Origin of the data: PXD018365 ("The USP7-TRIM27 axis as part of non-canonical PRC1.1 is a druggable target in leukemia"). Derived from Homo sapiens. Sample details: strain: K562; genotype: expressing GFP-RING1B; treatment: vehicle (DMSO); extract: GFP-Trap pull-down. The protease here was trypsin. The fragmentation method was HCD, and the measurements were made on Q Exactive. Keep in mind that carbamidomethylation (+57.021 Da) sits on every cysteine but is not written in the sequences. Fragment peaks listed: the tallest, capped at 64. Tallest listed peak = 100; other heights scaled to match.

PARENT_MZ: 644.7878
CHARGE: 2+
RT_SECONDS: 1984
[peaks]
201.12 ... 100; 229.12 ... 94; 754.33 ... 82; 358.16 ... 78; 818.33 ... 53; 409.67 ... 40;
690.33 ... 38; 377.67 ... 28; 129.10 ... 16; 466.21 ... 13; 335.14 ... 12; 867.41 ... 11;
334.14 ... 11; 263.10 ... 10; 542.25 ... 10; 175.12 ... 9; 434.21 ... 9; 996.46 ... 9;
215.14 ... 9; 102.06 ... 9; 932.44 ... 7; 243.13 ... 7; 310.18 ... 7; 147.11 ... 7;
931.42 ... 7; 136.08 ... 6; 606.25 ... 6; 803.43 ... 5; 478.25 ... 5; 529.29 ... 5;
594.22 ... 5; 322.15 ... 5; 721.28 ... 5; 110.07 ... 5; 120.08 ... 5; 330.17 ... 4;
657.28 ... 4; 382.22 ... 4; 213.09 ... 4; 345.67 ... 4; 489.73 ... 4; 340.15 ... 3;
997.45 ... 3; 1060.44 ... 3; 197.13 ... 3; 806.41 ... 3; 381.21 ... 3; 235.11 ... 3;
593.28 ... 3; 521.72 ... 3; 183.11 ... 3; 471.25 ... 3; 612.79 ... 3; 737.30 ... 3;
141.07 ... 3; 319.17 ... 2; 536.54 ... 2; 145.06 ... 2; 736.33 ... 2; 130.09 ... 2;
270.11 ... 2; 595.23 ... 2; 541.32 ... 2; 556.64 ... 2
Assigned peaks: 201.12 is a2, 229.12 is b2, 754.33 is y6-CH4SO, 358.16 is b3, 818.33 is y6, 409.67 is y6++, 377.67 is y6-CH4SO++, 466.21 is y7++, 867.41 is y7-CH4SO, 542.25 is y4-CH4SO, 175.12 is y1, 434.21 is y7-CH4SO++, 996.46 is y8-CH4SO, 215.14 is int. LE-CO, 102.06 is Imm-E, 243.13 is int. LE, 931.42 is y7, 606.25 is y4, 322.15 is y2, 721.28 is y5, 110.07 is Imm-H, 330.17 is a3, 657.28 is y5-CH4SO, 213.09 is int. PD, 340.15 is b3-H2O, 521.72 is y8-H2O++, 471.25 is b4, 612.79 is parent-CH4SO++
What it could be: {"DLELPDM[+15.9949]HM[+15.9949]R": "confident"}
Chemical formula: C52H85N15O19S2
Precursor error: +1.8 ppm
Share of listed intensity explained: 75%
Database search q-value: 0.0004
Protein: Polyhomeotic-like protein 2 (PHC2, Q8IXK0)
Position in protein: 768-777
Measured neutral mass: 1287.561 Da